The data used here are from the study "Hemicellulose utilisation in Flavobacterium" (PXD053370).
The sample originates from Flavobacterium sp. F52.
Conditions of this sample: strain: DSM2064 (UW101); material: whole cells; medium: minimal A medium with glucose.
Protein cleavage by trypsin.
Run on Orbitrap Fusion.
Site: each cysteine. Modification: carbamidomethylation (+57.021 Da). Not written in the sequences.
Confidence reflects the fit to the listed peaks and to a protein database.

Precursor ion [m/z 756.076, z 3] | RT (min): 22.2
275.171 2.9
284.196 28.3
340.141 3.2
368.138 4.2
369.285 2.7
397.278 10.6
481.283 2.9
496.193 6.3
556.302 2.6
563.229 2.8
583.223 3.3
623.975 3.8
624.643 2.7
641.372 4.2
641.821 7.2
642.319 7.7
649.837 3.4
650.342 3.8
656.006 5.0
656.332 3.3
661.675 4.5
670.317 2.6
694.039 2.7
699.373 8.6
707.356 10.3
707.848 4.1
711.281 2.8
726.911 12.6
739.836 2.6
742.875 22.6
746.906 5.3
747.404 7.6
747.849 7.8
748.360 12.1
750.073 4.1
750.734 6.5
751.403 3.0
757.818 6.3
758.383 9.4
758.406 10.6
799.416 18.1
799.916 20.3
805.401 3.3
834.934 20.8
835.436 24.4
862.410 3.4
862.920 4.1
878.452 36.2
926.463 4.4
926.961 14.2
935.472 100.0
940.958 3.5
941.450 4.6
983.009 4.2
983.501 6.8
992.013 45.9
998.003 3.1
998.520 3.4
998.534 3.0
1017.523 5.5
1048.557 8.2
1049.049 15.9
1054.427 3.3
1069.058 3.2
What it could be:
* GLLINSAIADTQANKHSEGAKK 90%
PTMs: none; Share of listed intensity explained: 70%; Bonds covered: 10 of 21; Precursor neutral mass: 2265.206 Da
Peak assignments: y(18)++ (935.472); y(19)++ (992.013); y(17)++ (878.452); b(3) (284.196); y(16)++ isotope (835.436); y(14)++ (742.875); y(16)++ (834.934); y(15)++ isotope (799.916); y(15)++ (799.416); y(20)++ isotope (1049.049); y(18)-NH3++ (926.961); b(4) (397.278); y(13)++ (707.356); y(20)+++ (699.373); y(20)++ (1048.557); b(15)-NH3++ (747.404); y(19)-NH3++ (983.501); b(15)-H2O++ (746.906); y(19)+++ (661.675); y(18)-H2O++ (926.463); y(19)-H2O++ (983.009); precursor-H2O+++ (750.073); y(12)++ isotope (650.342); y(12)++ (649.837); y(9) (998.534); a(4) (369.285)